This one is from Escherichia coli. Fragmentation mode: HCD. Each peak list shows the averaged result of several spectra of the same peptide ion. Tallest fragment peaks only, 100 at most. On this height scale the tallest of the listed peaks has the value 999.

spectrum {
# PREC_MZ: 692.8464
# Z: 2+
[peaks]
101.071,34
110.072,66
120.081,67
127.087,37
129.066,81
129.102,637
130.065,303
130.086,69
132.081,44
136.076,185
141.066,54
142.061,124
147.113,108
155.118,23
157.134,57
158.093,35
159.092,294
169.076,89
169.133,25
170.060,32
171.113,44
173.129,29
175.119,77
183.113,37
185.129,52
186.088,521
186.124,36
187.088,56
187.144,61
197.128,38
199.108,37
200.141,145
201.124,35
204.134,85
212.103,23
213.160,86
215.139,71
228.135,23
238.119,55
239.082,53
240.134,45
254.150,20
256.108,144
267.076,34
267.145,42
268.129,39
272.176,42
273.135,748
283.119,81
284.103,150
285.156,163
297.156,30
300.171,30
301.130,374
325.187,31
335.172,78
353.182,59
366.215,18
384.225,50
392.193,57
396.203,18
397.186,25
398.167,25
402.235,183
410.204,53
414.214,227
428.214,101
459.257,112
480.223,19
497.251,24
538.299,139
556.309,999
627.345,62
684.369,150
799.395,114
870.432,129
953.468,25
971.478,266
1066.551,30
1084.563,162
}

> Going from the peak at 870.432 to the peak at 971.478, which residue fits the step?
The residue mass of threonine (T) is 101.048, which matches the gap of 101.046.

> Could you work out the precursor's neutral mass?
Neutral mass: 1383.678 Da; formula: (m/z − 1.00728) × 2.

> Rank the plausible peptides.
NWLTADGAPGPTGK
ID confidence: very strong, 99%
Runners-up: none close

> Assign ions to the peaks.
101.07 is int(GA-CO); 129.07 is int(GA); 129.10 is y1-H2O; 130.09 is y1-NH3; 147.11 is y1; 159.09 is Imm-W; 171.11 is int(PT-CO); 186.12 is y2-H2O; 187.14 is int(LT-CO); 197.13 is int(LT-H2O); 199.11 is int(PT); 204.13 is y2; 215.14 is int(LT); 272.18 is int(WL-CO); 273.14 is a2; 283.12 is b2-H2O; 284.10 is b2-NH3; 300.17 is int(WL); 301.13 is b2; 353.18 is int(PGPT); 384.23 is y4-H2O; 396.20 is b3-H2O; 397.19 is b3-NH3; 402.24 is y4; 410.20 is int(PGPTG); 414.21 is b3; 459.26 is y5; 497.25 is b4-H2O; 538.30 is y6-H2O; 556.31 is y6; 627.35 is y7; 684.37 is y8; 799.40 is y9; 870.43 is y10; 953.47 is y11-H2O; 971.48 is y11; 1066.55 is y12-H2O; 1084.56 is y12

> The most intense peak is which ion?
The m/z 556.309 peak is y6, meaning the last 6 residues (PGPTGK), charge 1+.